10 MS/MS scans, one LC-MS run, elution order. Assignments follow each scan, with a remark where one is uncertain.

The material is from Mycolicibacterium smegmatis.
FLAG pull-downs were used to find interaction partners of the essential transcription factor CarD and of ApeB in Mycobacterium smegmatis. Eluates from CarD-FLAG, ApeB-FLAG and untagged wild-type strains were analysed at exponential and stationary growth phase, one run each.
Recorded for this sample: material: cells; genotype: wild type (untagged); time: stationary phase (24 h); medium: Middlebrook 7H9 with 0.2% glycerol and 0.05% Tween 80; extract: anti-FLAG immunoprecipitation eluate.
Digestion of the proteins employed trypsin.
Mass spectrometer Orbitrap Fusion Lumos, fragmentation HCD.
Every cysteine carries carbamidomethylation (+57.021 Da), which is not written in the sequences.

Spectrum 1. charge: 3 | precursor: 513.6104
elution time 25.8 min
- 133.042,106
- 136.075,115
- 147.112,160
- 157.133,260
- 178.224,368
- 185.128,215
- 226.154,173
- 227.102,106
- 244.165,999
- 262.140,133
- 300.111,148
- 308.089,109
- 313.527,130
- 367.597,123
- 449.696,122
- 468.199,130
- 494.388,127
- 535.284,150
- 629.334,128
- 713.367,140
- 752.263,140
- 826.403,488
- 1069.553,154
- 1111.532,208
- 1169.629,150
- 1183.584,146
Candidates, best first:
* IADGLPSQIREDPK - 0.90
Mods: none | Precursor mass error: -0.4 ppm | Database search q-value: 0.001 | Protein match: Branched-chain amino acid ABC transporter (LivG) (MSMEI_3167, I7FDP2) | Order taken from the database: D3-L5, P6-D12
Fragment matches: {"147.112": "y1", "244.165": "y2", "1069.553": "y9", "535.284": "y9++", "713.367": "y13++", "185.128": "b2", "226.154": "y2-H2O", "157.133": "a2"}

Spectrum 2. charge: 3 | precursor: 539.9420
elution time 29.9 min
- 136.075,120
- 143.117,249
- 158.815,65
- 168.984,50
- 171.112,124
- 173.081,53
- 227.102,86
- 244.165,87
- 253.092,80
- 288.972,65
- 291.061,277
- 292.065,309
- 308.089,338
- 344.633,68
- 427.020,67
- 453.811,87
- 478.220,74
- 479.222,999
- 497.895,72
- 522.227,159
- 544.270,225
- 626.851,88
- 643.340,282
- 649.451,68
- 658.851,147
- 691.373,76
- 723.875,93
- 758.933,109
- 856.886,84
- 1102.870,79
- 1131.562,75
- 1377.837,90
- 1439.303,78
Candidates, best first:
* GITSQPEYVVGDQPK - 0.90
Mods: none | Precursor mass error: -0.3 ppm | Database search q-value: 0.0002 | Order taken from the database: G1-I2, T3-V9, D12-Q13, P14-K15
Fragment matches: {"244.165": "y2", "544.270": "y5", "643.340": "y6", "171.112": "b2", "1131.562": "b11", "143.117": "a2", "136.075": "imm(Y)"}

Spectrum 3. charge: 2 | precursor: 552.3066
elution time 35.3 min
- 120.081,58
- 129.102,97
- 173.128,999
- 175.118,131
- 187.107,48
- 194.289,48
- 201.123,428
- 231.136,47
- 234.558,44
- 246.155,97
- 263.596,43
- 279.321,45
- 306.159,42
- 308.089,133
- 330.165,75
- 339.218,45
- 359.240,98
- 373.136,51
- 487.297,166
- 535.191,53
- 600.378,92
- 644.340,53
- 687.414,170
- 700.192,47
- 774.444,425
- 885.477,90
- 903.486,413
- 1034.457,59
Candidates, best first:
* SLESSLQLAR - 0.99
Mods: none | Precursor mass error: +0.4 ppm | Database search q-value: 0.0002 | Protein match: Sensor histidine kinase MtrB (mtrB, A0QTK3) | Order taken from the database: S1-L2
Fragment matches: {"175.118": "y1", "246.155": "y2", "359.240": "y3", "487.297": "y4", "600.378": "y5", "687.414": "y6", "774.444": "y7", "903.486": "y8", "201.123": "b2", "330.165": "b3", "885.477": "y8-H2O", "173.128": "a2"}

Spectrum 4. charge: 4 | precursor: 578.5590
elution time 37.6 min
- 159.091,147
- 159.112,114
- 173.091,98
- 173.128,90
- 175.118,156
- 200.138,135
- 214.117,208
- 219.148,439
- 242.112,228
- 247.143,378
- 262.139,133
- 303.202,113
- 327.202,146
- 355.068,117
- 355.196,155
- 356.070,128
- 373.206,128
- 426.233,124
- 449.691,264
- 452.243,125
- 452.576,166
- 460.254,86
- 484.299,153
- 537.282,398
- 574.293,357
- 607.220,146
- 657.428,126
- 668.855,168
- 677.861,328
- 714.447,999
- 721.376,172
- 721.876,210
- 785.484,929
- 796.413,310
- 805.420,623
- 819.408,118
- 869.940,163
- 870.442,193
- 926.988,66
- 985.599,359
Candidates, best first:
* VFVNIEPASPGINLDREERR - 0.90
Mods: none | Precursor mass error: -0.5 ppm | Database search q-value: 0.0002 | Protein match: Zn-dependent hydrolase of the beta-lactamase fold-like protein (MSMEI_5488, I7FSV3) | Order taken from the database: V1-F2, V3-N4, P7-A8, P10-D15, R16-R19
Fragment matches: {"175.118": "y1", "373.206": "y5++", "677.861": "y11++", "452.243": "y11+++", "721.376": "y12++", "805.420": "y14++", "537.282": "y14+++", "869.940": "y15++", "247.143": "b2", "460.254": "b4", "668.855": "y11-H2O++", "796.413": "y14-H2O++", "219.148": "a2", "214.117": "internal VN", "242.112": "internal SPG", "327.202": "internal VNI", "355.196": "internal SPGI", "452.576": "y11+++ isotope", "721.876": "y12++ isotope", "870.442": "y15++ isotope"}

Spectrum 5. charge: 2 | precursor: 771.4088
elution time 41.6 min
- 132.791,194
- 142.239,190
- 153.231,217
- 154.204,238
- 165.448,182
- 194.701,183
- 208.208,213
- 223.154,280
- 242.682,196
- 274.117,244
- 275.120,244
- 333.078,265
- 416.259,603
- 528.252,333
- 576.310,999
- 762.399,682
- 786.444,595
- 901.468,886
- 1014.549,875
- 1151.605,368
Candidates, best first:
* FSGVHLDGVVDLQR - 0.90
Mods: none | Precursor mass error: +2.1 ppm | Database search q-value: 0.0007 | Protein match: Cytochrome D ubiquinol oxidase subunit 1 (MSMEG_3233, A0QXA8) | Order taken from the database: F1-V4, G8-D11, L12-R14
Fragment matches: {"416.259": "y3", "786.444": "y7", "901.468": "y8", "1014.549": "y9", "1151.605": "y10", "576.310": "y10++", "528.252": "b5", "274.117": "b3-H2O", "762.399": "precursor-H2O++"}

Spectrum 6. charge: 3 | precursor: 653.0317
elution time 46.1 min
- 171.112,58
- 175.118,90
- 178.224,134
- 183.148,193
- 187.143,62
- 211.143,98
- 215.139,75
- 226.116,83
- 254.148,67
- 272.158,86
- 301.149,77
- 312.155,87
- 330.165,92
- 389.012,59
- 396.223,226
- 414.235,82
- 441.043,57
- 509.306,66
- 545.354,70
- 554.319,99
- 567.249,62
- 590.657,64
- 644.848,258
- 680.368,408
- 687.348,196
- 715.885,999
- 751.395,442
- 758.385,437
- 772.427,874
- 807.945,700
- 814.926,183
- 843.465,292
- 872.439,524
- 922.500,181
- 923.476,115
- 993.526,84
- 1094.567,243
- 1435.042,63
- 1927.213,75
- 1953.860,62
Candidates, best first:
* LGTAAIAAGALAASSADLTRR - 0.99
Mods: none | Precursor mass error: -1.0 ppm | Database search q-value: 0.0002 | Order taken from the database: G9-D17, L18-R20
Fragment matches: {"175.118": "y1", "545.354": "y4", "644.848": "y13++", "680.368": "y14++", "715.885": "y15++", "772.427": "y16++", "807.945": "y17++", "843.465": "y18++", "922.500": "y20++", "171.112": "b2", "272.158": "b3", "414.235": "b5", "254.148": "b3-H2O", "396.223": "b5-H2O", "509.306": "b6-H2O", "187.143": "internal LT-CO", "215.139": "internal LT", "301.149": "internal GTAA", "312.155": "internal DLT-H2O", "330.165": "internal DLT"}

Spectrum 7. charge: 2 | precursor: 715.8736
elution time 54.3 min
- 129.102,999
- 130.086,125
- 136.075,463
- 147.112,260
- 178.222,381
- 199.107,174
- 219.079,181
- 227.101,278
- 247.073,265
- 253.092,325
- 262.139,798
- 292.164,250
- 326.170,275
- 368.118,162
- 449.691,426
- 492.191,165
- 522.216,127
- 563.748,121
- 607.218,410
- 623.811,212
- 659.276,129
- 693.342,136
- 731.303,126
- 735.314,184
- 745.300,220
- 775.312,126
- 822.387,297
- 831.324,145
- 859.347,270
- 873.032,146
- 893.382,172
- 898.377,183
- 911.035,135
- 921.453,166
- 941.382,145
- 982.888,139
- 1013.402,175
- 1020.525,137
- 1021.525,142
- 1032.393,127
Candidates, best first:
* IAPEVVEFWQGR - 0.90
Mods: none | Precursor mass error: -1.9 ppm | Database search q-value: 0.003 | Protein match: Pyridoxine/pyridoxamine 5'-phosphate oxidase (pdxH, A0R420) | Order taken from the database: I1-A2, P3-E4, F8-R12
Fragment matches: {"693.342": "y5", "822.387": "y6", "921.453": "y7", "1020.525": "y8", "623.811": "y10++", "1021.525": "y8 isotope"}

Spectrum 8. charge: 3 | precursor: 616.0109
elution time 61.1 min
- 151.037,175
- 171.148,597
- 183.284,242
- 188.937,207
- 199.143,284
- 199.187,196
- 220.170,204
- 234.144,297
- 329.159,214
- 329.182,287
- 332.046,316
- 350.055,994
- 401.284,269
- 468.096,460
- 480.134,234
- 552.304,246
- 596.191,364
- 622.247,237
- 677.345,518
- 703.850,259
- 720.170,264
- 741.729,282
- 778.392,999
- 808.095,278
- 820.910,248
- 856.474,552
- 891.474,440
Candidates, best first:
* VVASGLLTDVLTSENLSK - 0.90
Mods: none | Precursor mass error: +0.7 ppm | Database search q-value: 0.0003 | Protein match: ABC-type molybdenum transport system, ATPase component (MSMEG_1046, A0QRA5) | Order taken from the database: A3-D9, S13-L16, S17-K18
Fragment matches: {"234.144": "y2", "677.345": "y6", "778.392": "y7", "891.474": "y8", "199.143": "b2", "856.474": "b9", "171.148": "a2", "329.182": "internal ASGL"}

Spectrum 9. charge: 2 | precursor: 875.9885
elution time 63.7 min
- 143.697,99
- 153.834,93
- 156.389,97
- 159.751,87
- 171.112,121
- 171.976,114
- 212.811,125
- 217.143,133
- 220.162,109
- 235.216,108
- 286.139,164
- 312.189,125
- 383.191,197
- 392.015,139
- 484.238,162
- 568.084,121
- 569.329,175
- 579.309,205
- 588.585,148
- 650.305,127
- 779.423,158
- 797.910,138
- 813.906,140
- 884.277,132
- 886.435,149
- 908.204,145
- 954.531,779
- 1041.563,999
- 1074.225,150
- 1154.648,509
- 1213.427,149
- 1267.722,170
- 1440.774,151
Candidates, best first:
* TPLGDILSPLQGSPLSR - 0.90
Mods: none | Precursor mass error: -0.0 ppm | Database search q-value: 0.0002 | Protein match: Alpha/beta hydrolase fold (MSMEG_2777, A0QW20) | Order taken from the database: T1-L3, G4-D5, P9-R17
Fragment matches: {"954.531": "y9", "1041.563": "y10", "1154.648": "y11", "1267.722": "y12", "312.189": "b3", "484.238": "b5", "579.309": "b6-H2O", "779.423": "b8-H2O", "171.112": "a2", "286.139": "internal LGD", "383.191": "internal PLGD"}

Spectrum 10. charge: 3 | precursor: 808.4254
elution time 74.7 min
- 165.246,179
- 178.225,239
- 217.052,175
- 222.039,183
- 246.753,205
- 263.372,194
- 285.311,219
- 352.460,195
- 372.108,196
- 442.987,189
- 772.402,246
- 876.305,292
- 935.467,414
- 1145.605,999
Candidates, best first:
* GLSYSDATVGTILPLYSPNLWR - 0.60
Fragment matches: {"772.402": "y6", "935.467": "y7", "1145.605": "y9"}